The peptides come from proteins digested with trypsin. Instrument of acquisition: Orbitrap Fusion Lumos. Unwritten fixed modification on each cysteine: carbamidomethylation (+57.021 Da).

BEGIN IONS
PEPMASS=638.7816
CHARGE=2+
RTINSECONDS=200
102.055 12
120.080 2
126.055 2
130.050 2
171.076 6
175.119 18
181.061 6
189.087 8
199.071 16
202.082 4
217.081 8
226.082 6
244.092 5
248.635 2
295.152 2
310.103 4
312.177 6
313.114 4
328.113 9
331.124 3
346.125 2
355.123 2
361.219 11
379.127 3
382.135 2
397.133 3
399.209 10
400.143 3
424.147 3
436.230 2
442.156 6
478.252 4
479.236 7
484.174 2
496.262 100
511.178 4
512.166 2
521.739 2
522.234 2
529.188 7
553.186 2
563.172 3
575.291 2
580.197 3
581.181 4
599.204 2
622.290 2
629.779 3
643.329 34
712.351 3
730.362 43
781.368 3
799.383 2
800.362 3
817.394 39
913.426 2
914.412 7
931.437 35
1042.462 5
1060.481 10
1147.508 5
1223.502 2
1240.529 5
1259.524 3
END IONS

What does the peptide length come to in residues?
11 amino acid residues.

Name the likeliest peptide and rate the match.
ESENSSFPSHR (prob. 0.99)

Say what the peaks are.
{"175.119": "y1", "312.177": "y2", "399.209": "y3", "496.262": "y4", "643.329": "y5", "730.362": "y6", "817.394": "y7", "931.437": "y8", "1060.481": "y9", "1147.508": "y10", "217.081": "b2", "346.125": "b3", "295.152": "y2-NH3", "478.252": "y4-H2O", "479.236": "y4-NH3", "712.351": "y6-H2O", "799.383": "y7-H2O", "800.362": "y7-NH3", "913.426": "y8-H2O", "914.412": "y8-NH3", "1042.462": "y9-H2O", "521.739": "y9-H2O^2", "522.234": "y9-NH3^2", "199.071": "b2-H2O", "328.113": "b3-H2O", "442.156": "b4-H2O", "529.188": "b5-H2O", "102.055": "a1", "189.087": "a2", "629.779": "parent-H2O^2", "202.082": "internal NS", "226.082": "internal EN-H2O", "244.092": "internal EN", "313.114": "internal SEN-H2O", "331.124": "internal SEN", "120.080": "imm(F)"}